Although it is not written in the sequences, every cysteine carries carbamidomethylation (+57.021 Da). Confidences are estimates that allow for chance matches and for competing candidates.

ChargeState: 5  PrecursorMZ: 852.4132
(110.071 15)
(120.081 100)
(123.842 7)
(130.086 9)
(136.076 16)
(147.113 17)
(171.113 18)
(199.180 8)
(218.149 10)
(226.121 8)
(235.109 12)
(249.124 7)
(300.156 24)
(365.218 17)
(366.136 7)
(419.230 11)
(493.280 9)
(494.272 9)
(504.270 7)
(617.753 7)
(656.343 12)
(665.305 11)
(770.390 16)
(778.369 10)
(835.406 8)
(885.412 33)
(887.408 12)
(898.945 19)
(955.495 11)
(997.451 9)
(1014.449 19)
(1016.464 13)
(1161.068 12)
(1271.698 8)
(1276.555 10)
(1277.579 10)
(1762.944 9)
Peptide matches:
- LGEFW[Dioxidation]LGNDNIHALTAQGTSELRVDLVDFEDNYQFAK	speculative, 35%
- none of these	fair, 65%
Explained peaks:
110.071,H immonium
120.081,F immonium
130.086,y1-NH3
136.076,Y immonium
147.113,y1
171.113,b2
218.149,y2
300.156,b3
365.218,y3
493.280,y4
656.343,y5
665.305,b5
770.390,y6
778.369,b6
835.406,b7
885.412,y7
1014.449,y8
1276.555,y10

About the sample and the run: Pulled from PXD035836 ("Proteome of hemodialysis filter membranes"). The sample is from Homo sapiens. The sample: material: hemodialysis membrane eluate; clinical group: end stage renal disease; treatment: hemodialysis; extract: chaotropic buffer elution; time: day 9; method: Orbitrap Exploris 480 with FAIMS. Peptides were generated by digestion with trypsin. Note that fragmentation was by HCD.